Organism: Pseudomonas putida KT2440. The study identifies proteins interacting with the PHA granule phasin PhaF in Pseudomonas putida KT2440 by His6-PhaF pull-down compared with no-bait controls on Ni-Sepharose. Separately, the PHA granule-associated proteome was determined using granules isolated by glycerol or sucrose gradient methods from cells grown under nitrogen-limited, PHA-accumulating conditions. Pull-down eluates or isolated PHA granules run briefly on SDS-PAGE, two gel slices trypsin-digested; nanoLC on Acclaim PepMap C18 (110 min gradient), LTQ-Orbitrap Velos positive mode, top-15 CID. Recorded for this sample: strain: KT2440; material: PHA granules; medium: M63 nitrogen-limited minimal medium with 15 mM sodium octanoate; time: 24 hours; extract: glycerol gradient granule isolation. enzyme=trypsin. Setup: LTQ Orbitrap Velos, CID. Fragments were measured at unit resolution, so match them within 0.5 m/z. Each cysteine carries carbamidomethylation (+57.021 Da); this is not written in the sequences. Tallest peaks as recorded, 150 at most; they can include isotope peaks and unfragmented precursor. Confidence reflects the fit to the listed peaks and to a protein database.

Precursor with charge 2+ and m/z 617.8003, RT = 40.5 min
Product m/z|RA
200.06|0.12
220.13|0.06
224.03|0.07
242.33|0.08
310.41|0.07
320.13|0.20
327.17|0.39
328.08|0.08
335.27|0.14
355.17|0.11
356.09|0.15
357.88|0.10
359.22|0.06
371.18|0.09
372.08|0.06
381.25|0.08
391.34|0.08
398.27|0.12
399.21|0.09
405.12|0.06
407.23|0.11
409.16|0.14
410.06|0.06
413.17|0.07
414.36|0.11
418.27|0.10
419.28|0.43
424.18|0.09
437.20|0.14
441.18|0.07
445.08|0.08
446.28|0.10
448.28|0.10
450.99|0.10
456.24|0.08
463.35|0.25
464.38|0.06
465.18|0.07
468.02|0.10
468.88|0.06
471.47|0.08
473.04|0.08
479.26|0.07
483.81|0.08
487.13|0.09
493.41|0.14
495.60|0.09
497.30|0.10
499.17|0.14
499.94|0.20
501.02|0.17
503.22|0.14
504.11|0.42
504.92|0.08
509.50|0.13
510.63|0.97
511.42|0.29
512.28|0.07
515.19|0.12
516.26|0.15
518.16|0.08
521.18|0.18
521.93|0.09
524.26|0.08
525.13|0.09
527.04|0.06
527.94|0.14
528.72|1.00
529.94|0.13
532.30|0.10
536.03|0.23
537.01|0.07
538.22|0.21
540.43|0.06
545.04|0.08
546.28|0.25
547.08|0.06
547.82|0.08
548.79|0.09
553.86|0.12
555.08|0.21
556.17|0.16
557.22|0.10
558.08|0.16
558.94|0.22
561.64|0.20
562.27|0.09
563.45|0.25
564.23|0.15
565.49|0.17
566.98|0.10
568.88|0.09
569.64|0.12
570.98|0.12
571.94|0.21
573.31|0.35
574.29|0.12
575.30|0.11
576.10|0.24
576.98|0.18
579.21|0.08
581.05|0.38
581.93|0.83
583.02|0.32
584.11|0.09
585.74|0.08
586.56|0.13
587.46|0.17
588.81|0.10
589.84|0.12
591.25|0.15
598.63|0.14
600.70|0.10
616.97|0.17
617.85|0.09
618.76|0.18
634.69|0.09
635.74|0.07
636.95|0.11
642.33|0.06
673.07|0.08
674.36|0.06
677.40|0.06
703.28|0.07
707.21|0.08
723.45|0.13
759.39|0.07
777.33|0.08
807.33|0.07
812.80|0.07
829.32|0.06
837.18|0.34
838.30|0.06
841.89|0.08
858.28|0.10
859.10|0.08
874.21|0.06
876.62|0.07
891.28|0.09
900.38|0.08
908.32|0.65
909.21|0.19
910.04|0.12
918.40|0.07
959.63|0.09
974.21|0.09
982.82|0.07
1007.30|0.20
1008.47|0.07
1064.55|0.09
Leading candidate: NLVANM(ox)LQCR
ID confidence: secure
PTMs: oxidation on M6
Theoretical neutral mass: 1233.5958 Da
Precursor error: -7.9 ppm
Intensity explained: 16%
Cleavages seen: 5 of 9
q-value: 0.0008
Peaks accounted for:
908.32 → y7
419.28 → y6++
504.11 → y8++
327.17 → b3
837.18 → y6
576.10 → y4
1007.30 → y8
909.21 → y7 iso1
398.27 → b4
200.06 → a2
900.38 → b8
445.08 → y3-H2O
1008.47 → y8 iso1
838.30 → y6 iso1